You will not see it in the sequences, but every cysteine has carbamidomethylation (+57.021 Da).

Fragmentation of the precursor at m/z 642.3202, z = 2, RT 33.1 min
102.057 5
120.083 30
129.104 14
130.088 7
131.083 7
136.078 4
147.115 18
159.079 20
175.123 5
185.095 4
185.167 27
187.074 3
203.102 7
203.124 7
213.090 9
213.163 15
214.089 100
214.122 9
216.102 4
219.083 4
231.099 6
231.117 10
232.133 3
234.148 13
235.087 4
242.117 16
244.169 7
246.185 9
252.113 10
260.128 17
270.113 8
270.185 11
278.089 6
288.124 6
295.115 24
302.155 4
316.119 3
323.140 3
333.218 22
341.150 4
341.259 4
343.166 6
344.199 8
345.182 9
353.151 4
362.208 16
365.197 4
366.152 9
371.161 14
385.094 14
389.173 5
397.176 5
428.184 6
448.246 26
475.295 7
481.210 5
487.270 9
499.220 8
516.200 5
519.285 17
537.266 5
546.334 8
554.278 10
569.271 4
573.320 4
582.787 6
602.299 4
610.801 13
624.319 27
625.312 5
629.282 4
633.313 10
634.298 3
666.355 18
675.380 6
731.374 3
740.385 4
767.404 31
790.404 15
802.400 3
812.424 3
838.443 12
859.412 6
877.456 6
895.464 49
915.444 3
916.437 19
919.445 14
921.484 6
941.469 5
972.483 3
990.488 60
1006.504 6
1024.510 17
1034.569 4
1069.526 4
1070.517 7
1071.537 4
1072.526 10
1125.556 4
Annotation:
imm E	102.057
imm F	120.083
y1-18	129.104
y1-17	130.088
a2	131.083
y1	147.115
b2	159.079
a3	232.133
b3-18	242.117
y2	246.185
b3	260.128
int GTE-18	270.113
int GTE	288.124
y3	333.218
b4-18	371.161
b4	389.173
b5-18	428.184
y4	448.246
b6-18	499.220
y5	519.285
y11-18^2	554.278
y12-18^2	582.787
precursor-18^2	633.313
y6	666.355
y7	767.404
y8	838.443
y9-18	877.456
y9	895.464
y10-18	1006.504
y10	1024.510
y11	1125.556
Likeliest peptide: TGTEGATFAN[Deamidated]SVK (0.99)
Precursor mass error: +16.9 ppm | Intensity explained: 39% | Bond coverage: 11 of 12 | Precursor neutral mass: 1282.626 Da

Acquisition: Sample details: material: bacterial cells; medium: meat simulation medium; time: exponential growth phase. Digestion of the proteins employed trypsin. Mass spectrometer: Q Exactive HF-X. Fragmentation method: HCD.